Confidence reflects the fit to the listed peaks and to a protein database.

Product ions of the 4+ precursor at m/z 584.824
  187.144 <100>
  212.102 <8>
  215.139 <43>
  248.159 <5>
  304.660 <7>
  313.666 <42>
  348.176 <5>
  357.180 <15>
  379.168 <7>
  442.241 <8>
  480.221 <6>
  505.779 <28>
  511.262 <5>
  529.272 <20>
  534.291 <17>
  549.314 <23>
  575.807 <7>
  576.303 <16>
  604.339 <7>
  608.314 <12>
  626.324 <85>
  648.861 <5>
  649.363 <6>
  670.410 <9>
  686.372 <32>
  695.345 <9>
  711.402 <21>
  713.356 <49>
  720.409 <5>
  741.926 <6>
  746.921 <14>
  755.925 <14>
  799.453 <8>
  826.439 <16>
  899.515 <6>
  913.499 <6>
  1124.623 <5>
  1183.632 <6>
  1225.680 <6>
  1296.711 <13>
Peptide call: TILDKVKLDSPAGTALSPSGHTK 0.90
Modifications: none; Calculated monoisotopic mass: 2335.2747 Da; Intensity explained: 70%; Backbone bonds with an ion: 9 of 22; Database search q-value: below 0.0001; Source protein: Pyrroline-5-carboxylate reductase 1, mitochondrial (PYCR1, P32322); Residues: 285-307
Matched peaks:
187.144 a2
215.139 b2
248.159 y2
304.660 y6-H2O 2+
313.666 y6 2+
348.176 y7-H2O 2+
357.180 y7 2+
442.241 y4
480.221 PSGHT internal
511.262 y5-H2O
529.272 y5
608.314 y6-H2O
626.324 y6
670.410 b6
695.345 y7-H2O
711.402 b14-H2O 2+
713.356 y7
720.409 b14 2+
746.921 b15-H2O 2+
755.925 b15 2+
826.439 y8

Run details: The study's record names Homo sapiens and Mus musculus. Proteins were proteolysed with trypsin. Instrument = Q Exactive.